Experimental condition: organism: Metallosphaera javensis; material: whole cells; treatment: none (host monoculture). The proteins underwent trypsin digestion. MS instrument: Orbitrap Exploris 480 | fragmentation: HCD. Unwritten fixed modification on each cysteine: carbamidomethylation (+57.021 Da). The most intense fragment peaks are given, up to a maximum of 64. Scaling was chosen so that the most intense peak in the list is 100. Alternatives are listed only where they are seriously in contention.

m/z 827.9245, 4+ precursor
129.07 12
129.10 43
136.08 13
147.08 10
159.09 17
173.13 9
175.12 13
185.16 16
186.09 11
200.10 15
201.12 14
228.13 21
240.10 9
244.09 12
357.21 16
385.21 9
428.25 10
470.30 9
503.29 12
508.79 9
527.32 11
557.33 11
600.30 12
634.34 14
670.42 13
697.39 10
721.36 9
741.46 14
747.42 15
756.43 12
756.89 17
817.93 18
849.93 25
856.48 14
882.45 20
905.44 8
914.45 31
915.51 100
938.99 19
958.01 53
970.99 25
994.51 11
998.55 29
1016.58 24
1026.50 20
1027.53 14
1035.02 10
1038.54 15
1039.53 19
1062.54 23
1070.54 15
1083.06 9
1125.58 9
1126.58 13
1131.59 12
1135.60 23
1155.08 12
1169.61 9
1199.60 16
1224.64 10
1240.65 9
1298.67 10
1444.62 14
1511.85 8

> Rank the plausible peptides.
#1 IKDISLADQGQAQLEWAELHM[+15.9949]PALMSIQR (99%)

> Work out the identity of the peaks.
175.12  y_1
503.29  y_4
634.34  y_5
747.42  y_6
915.51  y_8
1062.54  y_9
1199.60  y_10
600.30  y_10^2
721.36  y_12^2
756.89  y_13^2
849.93  y_14^2
914.45  y_15^2
970.99  y_16^2
1035.02  y_17^2
1070.54  y_18^2
357.21  b_3
470.30  b_4
557.33  b_5
670.42  b_6
741.46  b_7
856.48  b_8
1169.61  b_11
1240.65  b_12
998.55  y_9-CH4SO
1135.60  y_10-CH4SO
817.93  y_14-CH4SO^2
882.45  y_15-CH4SO^2
905.44  y_15-H2O^2
938.99  y_16-CH4SO^2
1026.50  y_17-NH3^2
1038.54  y_18-CH4SO^2
1125.58  y_19-H2O^2
173.13  int IS-CO
186.09  int QG
200.10  int QA
201.12  int IS
244.09  int DQ
159.09  W immonium

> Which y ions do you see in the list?
y1, y4, y5, y6, y8, y9, y10, y12, y13, y14, y15, y16, y17 and y18.

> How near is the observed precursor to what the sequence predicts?
Referenced to the computed m/z of 827.9246, the error is -0.1 ppm.

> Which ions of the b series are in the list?
b3, b4, b5, b6, b7, b8, b11 and b12.

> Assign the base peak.
The ion at m/z 915.51 is y_8, corresponding to the last 8 residues (PALMSIQR), charge 1+.